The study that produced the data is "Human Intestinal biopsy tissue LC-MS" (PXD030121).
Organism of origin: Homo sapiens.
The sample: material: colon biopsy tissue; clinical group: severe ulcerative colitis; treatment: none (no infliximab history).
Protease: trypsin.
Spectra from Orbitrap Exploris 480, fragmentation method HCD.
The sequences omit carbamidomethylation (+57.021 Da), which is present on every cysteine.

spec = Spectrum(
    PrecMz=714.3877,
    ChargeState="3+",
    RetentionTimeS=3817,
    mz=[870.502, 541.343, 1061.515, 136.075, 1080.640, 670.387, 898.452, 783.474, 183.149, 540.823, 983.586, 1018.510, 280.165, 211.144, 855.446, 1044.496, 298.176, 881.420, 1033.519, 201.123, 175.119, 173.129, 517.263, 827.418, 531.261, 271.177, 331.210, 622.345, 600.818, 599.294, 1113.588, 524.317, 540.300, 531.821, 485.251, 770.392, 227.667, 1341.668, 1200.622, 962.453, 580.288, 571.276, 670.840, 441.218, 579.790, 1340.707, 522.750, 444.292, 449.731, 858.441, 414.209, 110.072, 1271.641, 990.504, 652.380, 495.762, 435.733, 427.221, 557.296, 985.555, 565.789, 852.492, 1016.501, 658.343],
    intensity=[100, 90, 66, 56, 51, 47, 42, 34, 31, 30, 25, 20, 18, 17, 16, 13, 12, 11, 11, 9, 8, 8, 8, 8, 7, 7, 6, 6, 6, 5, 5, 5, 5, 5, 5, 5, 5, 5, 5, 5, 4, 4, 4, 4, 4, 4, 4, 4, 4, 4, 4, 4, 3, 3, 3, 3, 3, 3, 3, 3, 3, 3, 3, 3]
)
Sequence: VTFHNK[+43.0058]GAYPLSIEPIGVR
P(correct): 0.90
Competing matches: none in contention
PTMs: carbamylation on K6
Theoretical neutral mass: 2140.1429 Da
Mass error: -0.8 ppm
Bond coverage: 15 of 18
Protein match: Ceruloplasmin (CP, P00450)
Protein positions: 463-481
Taxon: Homo sapiens
Neutral mass: 2140.141 Da
Order not shown by the fragments: V1-T2, F3-H4, G17-V18
Fragment matches:
imm. H	110.07
imm. Y	136.08
a2	173.13
y1	175.12
internal PL-CO	183.15
b2	201.12
internal PL	211.14
y5++	271.18
internal PLS-H2O	280.17
internal PLS	298.18
y3	331.21
b7++	414.21
internal SIEP	427.22
b8-NH3++	441.22
y4	444.29
b8++	449.73
b4	485.25
b9-NH3++	522.75
y5-NH3	524.32
b9++	531.26
y10-H2O++	531.82
internal PLSIE	540.30
y10++	540.82
y5	541.34
b10-NH3++	571.28
b10++	579.79
b10++ isotope	580.29
b5	599.29
y6-H2O	652.38
y6	670.39
b12-H2O++	670.84
b6	770.39
y7	783.47
b7	827.42
y8-H2O	852.49
y8	870.50
b8-NH3	881.42
b8	898.45
y9	983.59
a9	1033.52
b9-NH3	1044.50
b9	1061.52
y10	1080.64
b11	1271.64
b12-NH3	1341.67